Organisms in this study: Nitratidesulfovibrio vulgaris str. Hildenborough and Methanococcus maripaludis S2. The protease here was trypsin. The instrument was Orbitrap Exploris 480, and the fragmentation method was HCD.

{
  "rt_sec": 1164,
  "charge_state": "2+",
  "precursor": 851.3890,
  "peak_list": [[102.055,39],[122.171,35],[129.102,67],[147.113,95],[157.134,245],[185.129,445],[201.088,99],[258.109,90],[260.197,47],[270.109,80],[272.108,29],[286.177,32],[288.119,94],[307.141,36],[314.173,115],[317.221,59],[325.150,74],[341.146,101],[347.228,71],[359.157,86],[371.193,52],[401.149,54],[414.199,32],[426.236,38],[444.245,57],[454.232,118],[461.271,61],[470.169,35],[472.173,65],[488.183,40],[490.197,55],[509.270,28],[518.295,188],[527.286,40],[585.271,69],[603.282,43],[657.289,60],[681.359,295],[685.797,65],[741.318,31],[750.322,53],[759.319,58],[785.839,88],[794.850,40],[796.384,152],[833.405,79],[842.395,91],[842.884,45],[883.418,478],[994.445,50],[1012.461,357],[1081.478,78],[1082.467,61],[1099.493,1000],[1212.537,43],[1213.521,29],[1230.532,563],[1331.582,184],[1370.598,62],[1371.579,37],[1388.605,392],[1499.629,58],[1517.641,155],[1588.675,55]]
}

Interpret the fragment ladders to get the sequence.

The precursor appears at m/z 851.3890 with charge 2+; its neutral mass is 1700.763 Da.

y series, reading in from the C-terminus, initial value water plus a proton (19.018):
y1 147.113: +128.095 = K
y2 260.197: +113.084 = L/I
y3 347.228: +87.031 = S
y4 461.271: +114.043 = N
y5 518.295: +57.024 = G
y6 681.359: +163.064 = Y
y7 796.384: +115.025 = D
y8 883.418: +87.034 = S
y9 1012.461: +129.043 = E
y10 1099.493: +87.032 = S
y11 1230.532: +131.039 = M
y12 1331.582: +101.050 = T
y13 1388.605: +57.023 = G
y14 1517.641: +129.036 = E
y15 1588.675: +71.034 = A
Last y ion to MH+: 113.10 = L/I

b series from the N-terminal end, starting value H+ (1.007):
b2 185.129: +184.122 = a gap consistent with A + L/I
b3 314.173: +129.044 = E
b4 371.193: +57.020 = G
b6 603.282: +232.089 = a gap consistent with M + T

Assigned peptide IAEGTMSESDYGNSIK, theoretical mass 1700.756 Da. These steps cannot tell L from I.

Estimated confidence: almost certain, 99%
Peak labels: 102.055 imm(E), 129.102 y1-18, 147.113 y1, 157.134 a2, 185.129 b2, 201.088 AE internal, 258.109 AEG internal, 260.197 y2, 270.109 EGT-18 internal, 286.177 a3, 288.119 EGT internal, 314.173 b3, 347.228 y3, 359.157 AEGT internal, 371.193 b4, 444.245 y4-17, 454.232 b5-18, 461.271 y4, 518.295 y5, 585.271 b6-18, 603.282 b6, 657.289 y12-18^2+, 681.359 y6, 685.797 y13-18^2+, 750.322 y14-18^2+, 759.319 y14^2+, 785.839 y15-18^2+, 794.850 y15^2+, 796.384 y7, 883.418 y8, 994.445 y9-18, 1012.461 y9, 1081.478 y10-18, 1082.467 y10-17, 1099.493 y10, 1230.532 y11, 1331.582 y12, 1370.598 y13-18, 1371.579 y13-17, 1388.605 y13, 1499.629 y14-18, 1517.641 y14, 1588.675 y15